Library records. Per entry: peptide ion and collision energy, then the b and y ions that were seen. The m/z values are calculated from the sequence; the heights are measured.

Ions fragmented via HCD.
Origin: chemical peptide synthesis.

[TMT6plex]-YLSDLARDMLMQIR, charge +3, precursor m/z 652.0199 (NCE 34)
175.119|17 "y1", 288.203|2 "y2", 393.234|4 "b1", 416.262|2 "y3", 506.318|2 "b2",
524.803|6 "b7²⁺", 547.302|6 "y4", 567.300|1 "y9²⁺", 582.317|11 "b8²⁺", 593.350|1 "b3",
623.842|100 "y10²⁺", 647.837|6 "b9²⁺", 660.386|6 "y5", 681.355|1 "y11²⁺", 704.379|12 "b10²⁺",
708.377|51 "b4", 724.871|2 "y12²⁺", 769.899|10 "b11²⁺", 781.413|3 "y13²⁺", 791.427|6 "y6",
821.461|5 "b5", 833.928|16 "b12²⁺", 890.470|6 "b13²⁺", 892.498|3 "b6", 906.454|6 "y7"

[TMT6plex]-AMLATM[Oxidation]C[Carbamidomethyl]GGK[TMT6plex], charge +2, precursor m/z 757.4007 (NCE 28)
301.207|65 "b1", 376.276|18 "y1", 432.248|65 "b2", 433.297|8 "y2", 490.319|26 "y3",
545.332|100 "b3", 607.301|9 "y9²⁺", 616.369|82 "b4", 650.349|43 "y4", 717.417|38 "b5",
797.385|24 "y5", 864.452|12 "b6", 898.432|36 "y6", 969.469|39 "y7", 1024.483|7 "b7",
1082.554|24 "y8", 1213.594|20 "y9"

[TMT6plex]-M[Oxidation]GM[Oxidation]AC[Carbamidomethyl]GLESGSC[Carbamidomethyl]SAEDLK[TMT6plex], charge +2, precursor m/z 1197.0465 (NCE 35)
376.276|42 "y1", 377.206|9 "b1", 434.227|2 "b2", 489.360|100 "y2", 581.262|3 "b3",
604.387|25 "y3", 652.300|2 "b4", 733.429|12 "y4", 804.466|10 "y5", 812.330|2 "b5",
869.352|2 "b6", 891.498|14 "y6", 982.436|3 "b7", 1051.529|10 "y7", 1138.561|10 "y8",
1195.583|20 "y9", 1282.615|30 "y10", 1411.657|16 "y11", 1524.741|4 "y12", 1581.763|18 "y13",
1741.793|9 "y14", 1812.831|8 "y15"

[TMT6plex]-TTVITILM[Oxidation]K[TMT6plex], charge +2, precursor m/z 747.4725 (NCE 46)
331.218|50 "b1", 376.276|41 "y1", 432.266|100 "b2", 523.311|2 "y2", 531.334|97 "b3",
636.395|1 "y3", 644.418|63 "b4", 745.466|57 "b5", 858.550|11 "b6", 971.634|4 "b7"

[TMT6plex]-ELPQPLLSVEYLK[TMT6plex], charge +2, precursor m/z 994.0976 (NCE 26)
359.213|29 "b1", 376.276|29 "y1", 472.297|100 "b2", 652.423|14 "y3", 697.408|43 "b4",
814.995|14 "y12²⁺", 967.566|14 "y6", 1290.787|29 "y9", 1515.898|57 "y11"

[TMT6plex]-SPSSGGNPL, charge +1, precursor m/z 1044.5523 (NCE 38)
229.155|43 "y2", 317.202|100 "b1", 343.198|4 "y3", 414.255|2 "b2", 501.287|24 "b3",
588.319|22 "b4", 645.341|20 "b5", 702.362|36 "b6", 728.357|18 "y8", 816.405|89 "b7",
913.458|9 "b8"

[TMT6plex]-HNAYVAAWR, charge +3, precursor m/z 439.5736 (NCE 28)
175.119|11 "y1", 184.118|2 "b1²⁺", 241.140|73 "b2²⁺", 276.658|95 "b3²⁺", 301.674|2 "y5²⁺",
358.190|21 "b4²⁺", 361.198|9 "y2", 367.229|25 "b1", 407.724|6 "b5²⁺", 432.235|24 "y3",
443.243|1 "b6²⁺", 481.272|23 "b2", 503.272|100 "y4", 552.309|61 "b3", 602.341|68 "y5",
715.372|28 "b4", 765.404|29 "y6", 814.441|2 "b5", 836.441|3 "y7"

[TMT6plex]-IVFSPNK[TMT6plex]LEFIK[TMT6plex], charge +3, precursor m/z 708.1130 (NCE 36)
343.254|82 "b1", 376.276|55 "y1", 442.323|55 "b2", 489.360|18 "y2", 589.391|36 "b3",
618.410|27 "y6²⁺", 622.892|36 "b7²⁺", 636.428|45 "y3", 676.423|36 "b4", 679.434|18 "b8²⁺",
723.958|64 "y8²⁺", 743.955|45 "b9²⁺", 765.471|36 "y4", 767.474|45 "y9²⁺", 817.490|36 "b10²⁺",
841.008|64 "y10²⁺", 874.032|27 "b11²⁺", 878.555|27 "y5", 890.542|100 "y11²⁺"

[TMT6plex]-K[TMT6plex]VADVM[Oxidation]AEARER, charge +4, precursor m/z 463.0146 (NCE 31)
175.119|15 "y1", 266.154|100 "y4²⁺", 294.218|7 "b1²⁺", 304.162|3 "y2", 343.752|5 "b2²⁺",
366.193|4 "y6²⁺", 379.270|5 "b3²⁺", 436.784|65 "b4²⁺", 439.711|1 "y7²⁺", 486.318|35 "b5²⁺",
489.245|18 "y8²⁺", 515.966|3 "b10³⁺", 531.300|1 "y4", 558.980|11 "b11³⁺", 559.836|11 "b6²⁺",
582.277|2 "y10²⁺", 595.354|7 "b7²⁺", 631.812|2 "y11²⁺", 659.876|13 "b8²⁺"